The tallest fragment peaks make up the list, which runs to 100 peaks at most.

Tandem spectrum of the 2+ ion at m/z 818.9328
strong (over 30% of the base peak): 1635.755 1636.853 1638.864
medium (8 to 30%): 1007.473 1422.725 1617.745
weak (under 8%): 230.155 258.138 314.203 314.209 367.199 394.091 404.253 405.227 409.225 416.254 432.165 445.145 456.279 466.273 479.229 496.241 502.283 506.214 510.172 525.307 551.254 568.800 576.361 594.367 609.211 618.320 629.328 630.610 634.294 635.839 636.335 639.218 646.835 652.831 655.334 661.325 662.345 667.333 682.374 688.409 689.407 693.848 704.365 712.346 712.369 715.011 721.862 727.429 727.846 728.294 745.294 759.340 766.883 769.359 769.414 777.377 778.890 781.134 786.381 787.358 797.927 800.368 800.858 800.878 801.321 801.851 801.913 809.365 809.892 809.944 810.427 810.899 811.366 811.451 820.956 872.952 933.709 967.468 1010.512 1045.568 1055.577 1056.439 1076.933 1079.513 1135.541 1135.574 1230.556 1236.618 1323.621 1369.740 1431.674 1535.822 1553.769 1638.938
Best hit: no peptide assigned
Neutral mass: 1635.851 Da

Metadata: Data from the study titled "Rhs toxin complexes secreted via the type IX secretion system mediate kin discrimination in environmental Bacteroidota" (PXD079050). Sample from Chryseobacterium nematophagum. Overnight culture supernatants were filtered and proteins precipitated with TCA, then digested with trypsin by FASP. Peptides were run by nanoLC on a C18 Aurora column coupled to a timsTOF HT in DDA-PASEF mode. Conditions of this sample: material: culture supernatant (secreted proteins); genotype: wild type; time: overnight culture; extract: TCA precipitation. The protease here was trypsin. Spectrometer: timsTOF HT.